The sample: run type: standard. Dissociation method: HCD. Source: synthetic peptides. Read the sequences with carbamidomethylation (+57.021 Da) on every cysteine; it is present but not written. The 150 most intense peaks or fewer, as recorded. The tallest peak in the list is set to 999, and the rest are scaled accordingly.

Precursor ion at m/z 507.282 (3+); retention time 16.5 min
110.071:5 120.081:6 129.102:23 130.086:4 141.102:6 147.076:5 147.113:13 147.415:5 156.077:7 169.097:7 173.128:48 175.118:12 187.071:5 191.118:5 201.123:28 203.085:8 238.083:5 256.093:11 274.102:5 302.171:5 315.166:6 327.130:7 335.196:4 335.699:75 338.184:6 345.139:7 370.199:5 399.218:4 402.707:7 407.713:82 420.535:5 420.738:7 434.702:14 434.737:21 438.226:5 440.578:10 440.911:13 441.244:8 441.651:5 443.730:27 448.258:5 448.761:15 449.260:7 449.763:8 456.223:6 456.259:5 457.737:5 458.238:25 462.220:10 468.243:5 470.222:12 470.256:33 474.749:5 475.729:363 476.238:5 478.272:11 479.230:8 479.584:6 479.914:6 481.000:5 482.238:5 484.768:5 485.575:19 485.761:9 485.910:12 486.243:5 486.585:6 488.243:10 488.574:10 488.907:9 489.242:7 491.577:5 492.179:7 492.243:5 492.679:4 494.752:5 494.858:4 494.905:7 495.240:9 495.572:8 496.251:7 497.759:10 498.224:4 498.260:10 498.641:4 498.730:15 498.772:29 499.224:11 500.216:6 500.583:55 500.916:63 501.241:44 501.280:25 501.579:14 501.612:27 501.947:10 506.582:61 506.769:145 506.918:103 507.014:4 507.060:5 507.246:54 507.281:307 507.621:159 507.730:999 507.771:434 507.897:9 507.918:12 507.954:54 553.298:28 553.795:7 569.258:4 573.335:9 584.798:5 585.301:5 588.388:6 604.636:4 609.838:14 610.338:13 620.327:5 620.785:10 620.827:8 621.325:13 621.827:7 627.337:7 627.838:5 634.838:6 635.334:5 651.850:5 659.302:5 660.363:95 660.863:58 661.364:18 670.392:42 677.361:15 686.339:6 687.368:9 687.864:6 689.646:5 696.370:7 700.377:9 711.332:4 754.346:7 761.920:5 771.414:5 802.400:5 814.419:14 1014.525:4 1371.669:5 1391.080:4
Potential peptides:
  SLTLHQRIHTGEK (confidence 99%)
Modifications: none
Molecular formula: C65H110N22O20
Calculated mass: 1518.8267 Da
Bond coverage: 7 of 12
Ion assignments:
ion	m/z
y1	147.113
y7 2+	420.738
y8 2+	484.768
y9 2+	553.298
y10 2+	609.838
y11 2+	660.363
y11 3+	440.578
y12 3+	478.272
b2	201.123
b3	302.171
b12 2+	687.368
y1-H2O	129.102
y1-NH3	130.086
y3-H2O	315.166
y11-NH3 2+	651.850
a2	173.128
precursor-H2O 3+	501.280
precursor-NH3 3+	501.612
precursor 3+	507.281
imm. H	110.071
y11 3+ isotope	440.911
y11 3+ 2nd isotope	441.244
precursor-NH3 3+ isotope	501.947
y9 2+ isotope	553.795
y10 2+ isotope	610.338
y11 2+ isotope	660.863
y11 2+ 2nd isotope	661.364
b12 2+ isotope	687.864